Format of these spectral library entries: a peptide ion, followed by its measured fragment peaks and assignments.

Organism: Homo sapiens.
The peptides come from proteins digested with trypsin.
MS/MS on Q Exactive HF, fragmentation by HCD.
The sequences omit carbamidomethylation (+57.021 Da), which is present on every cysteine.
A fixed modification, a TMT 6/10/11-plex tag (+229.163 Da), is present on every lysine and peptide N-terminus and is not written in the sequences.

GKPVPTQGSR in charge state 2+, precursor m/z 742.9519
155.1260   8,
156.1231   7,
158.0924   7 <y1-NH3>,
159.1330   7,
175.1190   21 <y1>,
176.1597   8,
188.1597   9,
209.3100   16,
209.3161   8,
230.1703   100 <tag ion>,
287.1915   9 <b1>,
299.0616   12,
319.1726   7 <y3>,
406.7916   26,
420.7891   22,
455.3173   9,
519.8404   10 <b6++>,
544.3659   6,
583.8702   6 <b7++>,
612.3792   7 <b8++>,
616.4550   26 <a2>,
628.3043   15 <y6-NH3>,
644.4490   35 <b2>,
645.3316   24 <y6>,
683.4439   11,
686.4515   8,
712.9355   11,
720.9368   7,
733.9439   13 <parent-H2O++>,
734.4385   17 <parent-NH3++>,
812.5758   25 <a4>,
840.5703   21 <b4>,
841.4526   47 <y8>,
1255.7333   16,
1309.7427   19,
1312.7583   13,
1326.7697   41,
1327.7690   74,
1329.7781   46,
1330.7780   56
Assignment confidence: very high, 99%

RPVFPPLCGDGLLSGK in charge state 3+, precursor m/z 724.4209
110.0717   65,
120.0811   44 <imm. F>,
133.0432   12 <imm. C(cam)>,
136.0759   12,
173.1498   9,
175.1192   13,
230.1703   98 <tag ion>,
230.1767   21,
248.1808   46,
248.1874   14,
277.7026   18,
333.0864   10 <CGD internal>,
344.2493   17,
351.2369   23,
365.2345   15 <b4++>,
376.2759   38 <y1>,
386.2718   20 <b1>,
413.7608   69 <b5++>,
433.2975   41 <y2>,
462.2871   47 <b6++>,
504.8321   14,
518.8292   14 <b7++>,
520.3297   100 <y3>,
565.3665   15 <b3-NH3>,
582.3924   9 <b3>,
584.8477   14,
598.8453   9 <b8++>,
633.4139   62 <y4>,
640.2765   13 <PPLCGD internal>,
684.8688   47 <b10++>,
701.4667   32 <a4>,
712.4351   33 <b4-NH3>,
713.3798   33 <b11++>,
729.4614   30 <b4>,
803.5193   23 <y6>,
975.5680   12 <y8>,
1008.6566   22 <a7>,
1036.6501   11 <b7>,
1368.7316   14 <b10>,
1425.7524   10 <b11>
Assignment confidence: very high, 99%

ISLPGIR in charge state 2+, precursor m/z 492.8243
110.0716   34,
112.0873   6 <imm. R-NH3>,
115.0870   7,
116.0709   11,
120.0810   14,
155.0815   25 <PG internal>,
156.0768   10,
158.0924   18 <y1-NH3>,
159.0918   7,
175.1190   65 <y1>,
186.1530   9,
188.1598   9,
230.1703   100 <tag ion>,
230.1766   11,
240.1707   9,
268.1655   16 <LPG internal>,
271.1764   8 <y2-NH3>,
285.1920   8,
315.2591   23 <a1>,
328.1980   7 <y3-NH3>,
343.2539   40 <b1>,
376.2755   17,
382.2448   10,
412.2755   9 <b2-H2O>,
415.2504   6,
425.2505   58 <y4-NH3>,
430.2863   51 <b2>,
442.2773   22 <y4>,
442.3225   8,
456.3382   13,
515.3760   18 <a3>,
525.3602   11 <b3-H2O>,
543.3705   52 <b3>,
555.3616   6 <y5>,
642.3934   26 <y6>,
697.4445   42 <b5>,
755.4784   10,
826.5140   22,
827.5143   38,
829.5239   22
Assignment confidence: high, 90%
Lower-ranked matches: LSLPGLR | very low, 5%

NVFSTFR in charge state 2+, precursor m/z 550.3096
110.0716   17,
112.0872   8 <imm. R-NH3>,
116.0709   10,
120.0810   84 <imm. F>,
158.0925   20 <y1-NH3>,
175.1190   46 <y1>,
176.1660   11,
185.1276   9,
188.1660   17,
190.0984   10,
221.1284   10,
230.1703   89 <tag ion>,
230.1767   100,
305.1609   15 <y2-NH3>,
315.2676   19,
316.2182   9 <a1>,
323.2169   10,
343.2623   30,
344.2127   37 <b1>,
376.2759   9,
384.2965   32,
415.2864   16 <a2>,
433.2972   9,
443.2814   39 <b2>,
456.3450   25,
481.3491   46,
577.3619   11,
590.3506   19 <b3>,
619.4072   11,
643.3952   10,
657.3361   10 <y5>,
659.3714   14 <b4-H2O>,
677.3821   21 <b4>,
757.4747   17,
940.6003   12,
941.4865   15,
941.5464   13,
941.6108   13,
942.4873   15,
945.4918   30
Assignment confidence: very high, 99%

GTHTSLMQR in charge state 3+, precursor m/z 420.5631
110.0717   100 <imm. H>,
111.0557   13,
116.0709   7,
158.0925   8 <y1-NH3>,
175.1191   32 <y1>,
211.6392   8,
227.1422   9,
230.1704   24 <tag ion>,
240.1500   5,
248.1809   12,
249.1553   37,
260.1065   6 <MQ internal>,
263.1529   10 <b3++>,
268.1405   6,
269.1246   7,
286.1511   14 <y2-NH3>,
287.1916   15 <b1>,
290.6737   8,
303.1780   8 <y2>,
304.6714   6 <b4-H2O++>,
313.2072   6,
331.2178   5,
334.1900   13,
339.1821   8,
344.2130   10,
348.1876   9 <b5-H2O++>,
360.2441   20 <a2>,
370.2287   9 <b2-H2O>,
387.2552   7,
388.2393   29 <b2>,
417.1918   5 <y3-NH3>,
434.2183   17 <y3>,
444.3022   6,
450.2665   6,
497.3033   7 <a3>,
525.2988   8 <b3>,
547.3018   13 <y4>,
632.3548   5,
634.3341   22 <y5>,
735.3822   8 <y6>
Assignment confidence: very high, 99%